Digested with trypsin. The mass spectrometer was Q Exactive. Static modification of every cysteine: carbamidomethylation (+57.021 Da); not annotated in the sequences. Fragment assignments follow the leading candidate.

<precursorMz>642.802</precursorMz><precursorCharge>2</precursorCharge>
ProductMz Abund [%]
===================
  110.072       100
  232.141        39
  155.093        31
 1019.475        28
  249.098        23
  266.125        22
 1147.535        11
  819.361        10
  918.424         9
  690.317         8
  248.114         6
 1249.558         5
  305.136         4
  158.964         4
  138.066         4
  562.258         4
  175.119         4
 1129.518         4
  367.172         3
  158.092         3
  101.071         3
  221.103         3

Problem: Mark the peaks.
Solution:
175.119,y1
232.141,y2
562.258,y5
690.317,y6
819.361,y7
918.424,y8
1019.475,y9
1147.535,y10
266.125,b2
367.172,b3
158.092,y1-NH3
1129.518,y10-H2O
248.114,b2-H2O
249.098,b2-NH3
101.071,immonium Q
110.072,immonium H

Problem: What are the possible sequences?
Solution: HQTVEQNTDGR (confidence 99%)

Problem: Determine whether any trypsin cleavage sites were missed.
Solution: No site was missed.